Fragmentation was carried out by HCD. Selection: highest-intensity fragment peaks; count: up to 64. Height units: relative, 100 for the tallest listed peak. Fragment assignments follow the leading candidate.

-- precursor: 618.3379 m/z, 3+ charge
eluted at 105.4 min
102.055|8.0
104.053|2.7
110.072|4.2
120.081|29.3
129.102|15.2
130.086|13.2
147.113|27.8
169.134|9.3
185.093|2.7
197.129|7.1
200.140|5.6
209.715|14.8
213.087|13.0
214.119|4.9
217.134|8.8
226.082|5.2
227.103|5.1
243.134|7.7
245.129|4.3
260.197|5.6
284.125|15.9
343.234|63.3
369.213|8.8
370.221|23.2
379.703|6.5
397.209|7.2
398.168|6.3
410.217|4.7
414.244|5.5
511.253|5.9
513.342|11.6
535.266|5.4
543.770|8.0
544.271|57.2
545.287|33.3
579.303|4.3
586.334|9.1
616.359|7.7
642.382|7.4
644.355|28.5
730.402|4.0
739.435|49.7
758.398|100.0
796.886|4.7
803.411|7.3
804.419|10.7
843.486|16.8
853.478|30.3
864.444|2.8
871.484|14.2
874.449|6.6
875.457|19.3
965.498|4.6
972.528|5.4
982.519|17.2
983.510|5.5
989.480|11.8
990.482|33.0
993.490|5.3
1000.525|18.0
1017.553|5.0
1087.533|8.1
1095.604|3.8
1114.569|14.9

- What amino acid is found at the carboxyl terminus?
  Lysine, K.

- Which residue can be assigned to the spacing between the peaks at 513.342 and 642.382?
  A residue mass of 129.043, that of glutamate (E), matches the observed gap of 129.040.

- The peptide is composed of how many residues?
  Residues: 17.

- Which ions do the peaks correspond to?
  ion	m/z
imm E	102.055
imm M	104.053
y1-H2O	129.102
y1-NH3	130.086
y1	147.113
int. PV-CO	169.134
int. PV	197.129
int. VN	214.119
int. PE	227.103
int. IE	243.134
int. PEG	284.125
y3	343.234
y7^2+	370.221
b7^2+	379.703
int. PEGI	397.209
int. NPEG	398.168
b4	414.244
y5	513.342
b5	545.287
a6	616.359
y6	642.382
b6	644.355
a7	730.402
y7	739.435
b7	758.398
b15^2+	804.419
a8	843.486
y8	853.478
b8	871.484
y9-NH3	965.498
a9	972.528
y9	982.519
b9	1000.525
y10	1095.604
b10	1114.569

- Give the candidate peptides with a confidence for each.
  GRTVMVNIENPEGIPVK, probability 99%

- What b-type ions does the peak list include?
  b4, b5, b6, b7, b8, b9, b10 and b15.